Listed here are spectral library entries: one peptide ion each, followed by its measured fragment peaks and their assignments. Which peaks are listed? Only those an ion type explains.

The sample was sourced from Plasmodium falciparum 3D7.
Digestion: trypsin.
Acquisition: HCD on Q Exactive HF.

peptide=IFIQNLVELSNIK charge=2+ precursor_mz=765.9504
```
120.081 (702) = immonium F;
129.102 (162) = y1-H2O;
130.086 (187) = y1-NH3;
147.113 (263) = y1;
200.138 (112) = NL-CO internal;
202.083 (149) = SN internal;
228.135 (110) = NL internal;
233.165 (999) = a2;
242.150 (187) = IQ internal;
243.109 (132) = QN internal;
261.160 (720) = b2;
315.163 (100) = LSN internal;
342.202 (72) = LVE internal;
356.191 (182) = IQN internal;
374.240 (119) = b3;
461.268 (255) = y4;
574.355 (174) = y5;
703.402 (333) = y6;
802.459 (241) = y7;
1029.588 (148) = y9;
1140.621 (152) = b10-NH3
```
Estimated confidence: confident

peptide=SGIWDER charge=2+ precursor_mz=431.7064
```
60.045 (73) = a1;
84.045 (22) = immonium E-H2O;
86.097 (999) = immonium L/I;
88.040 (19) = immonium D;
102.055 (22) = immonium E;
112.087 (22) = immonium R-NH3;
117.066 (40) = a2;
145.061 (40) = b2;
158.093 (23) = y1-NH3;
159.092 (110) = immonium W;
175.119 (172) = y1;
286.151 (20) = y2-H2O;
287.136 (21) = y2-NH3;
294.624 (30) = y4-NH3++;
304.161 (406) = y2;
402.162 (15) = y3-NH3;
419.187 (64) = y3;
605.267 (154) = y4;
718.358 (14) = y5
```
Estimated confidence: confident

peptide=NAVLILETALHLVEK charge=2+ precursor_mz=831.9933
```
129.102 (105) = y1-H2O;
130.086 (73) = y1-NH3;
147.113 (130) = y1;
158.093 (249) = a2;
185.128 (59) = AL internal;
185.164 (55) = VL-CO internal;
186.087 (570) = b2;
199.181 (102) = LI-CO internal;
213.160 (100) = VL internal;
227.175 (88) = LI internal;
251.151 (99) = LH internal;
257.161 (167) = a3;
267.145 (77) = b3-H2O;
268.130 (84) = b3-NH3;
284.196 (82) = AVL internal;
285.155 (999) = b3;
350.220 (70) = HLV internal;
364.234 (50) = LHL internal;
381.214 (51) = b4-NH3;
398.239 (305) = b4;
488.306 (92) = y4;
511.324 (89) = b5;
625.367 (185) = y5;
738.451 (60) = y6;
809.493 (63) = y7;
910.541 (122) = y8;
1039.579 (133) = y9;
1152.660 (244) = y10;
1265.740 (169) = y11;
1378.833 (138) = y12
```
Estimated confidence: confident

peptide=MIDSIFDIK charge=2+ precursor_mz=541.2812
```
84.081 (133) = immonium K-NH3;
86.097 (874) = immonium L/I;
88.040 (43) = immonium D;
104.053 (595) = immonium M;
120.081 (181) = immonium F;
129.102 (183) = y1-H2O;
130.086 (118) = y1-NH3;
147.112 (275) = y1;
173.130 (78) = SI-CO internal;
201.123 (108) = SI internal;
203.066 (50) = DS internal;
217.136 (999) = a2;
229.118 (45) = ID internal;
233.164 (40) = IF-CO internal;
235.106 (19) = FD-CO internal;
242.186 (21) = y2-H2O;
245.130 (67) = b2;
260.196 (305) = y2;
261.157 (28) = IF internal;
263.101 (72) = FD internal;
298.138 (269) = IDS-H2O internal;
316.149 (180) = IDS internal;
360.157 (20) = b3;
375.223 (82) = y3;
376.185 (111) = IFD internal;
463.213 (65) = DSIF internal;
522.291 (115) = y4;
722.404 (40) = y6
```
Estimated confidence: confident

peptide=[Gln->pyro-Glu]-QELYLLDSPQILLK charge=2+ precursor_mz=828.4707
```
129.102 (63) = y1-H2O;
130.086 (73) = y1-NH3;
136.076 (999) = immonium Y;
147.112 (93) = y1;
185.091 (31) = SP internal;
199.180 (48) = LL-CO internal;
226.118 (207) = PQ internal;
227.177 (29) = LL internal;
241.081 (34) = b2;
249.159 (112) = LY-CO internal;
260.196 (97) = y2;
277.154 (51) = LY internal;
326.171 (90) = a3;
339.202 (85) = PQI internal;
354.165 (240) = b3;
373.282 (66) = y3;
426.234 (56) = SPQI internal;
428.175 (37) = DSPQ internal;
452.287 (94) = PQIL internal;
486.360 (44) = y4;
489.233 (97) = a4;
517.232 (168) = b4;
711.470 (83) = y6;
798.500 (99) = y7;
913.542 (137) = y8;
1026.609 (100) = y9;
1139.702 (57) = y10
```
Estimated confidence: confident

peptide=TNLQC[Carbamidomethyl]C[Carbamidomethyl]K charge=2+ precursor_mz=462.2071
```
74.061 (999) = a1;
84.045 (290) = immonium Q-NH3;
84.081 (783) = immonium K-NH3;
86.097 (469) = immonium L/I;
87.056 (132) = immonium N;
101.071 (131) = immonium Q;
101.108 (50) = immonium K;
129.102 (904) = y1-H2O;
130.087 (216) = y1-NH3;
133.043 (136) = immonium C(cam);
147.113 (371) = y1;
188.103 (90) = a2;
198.088 (64) = b2-H2O;
199.072 (128) = b2-NH3;
216.098 (464) = b2;
289.133 (54) = y2-H2O;
307.144 (259) = y2;
311.172 (80) = b3-H2O;
329.181 (88) = b3;
450.149 (77) = y3-NH3;
467.174 (440) = y3;
577.220 (89) = y4-H2O;
578.209 (225) = y4-NH3;
595.230 (53) = y4;
708.316 (152) = y5
```
Estimated confidence: confident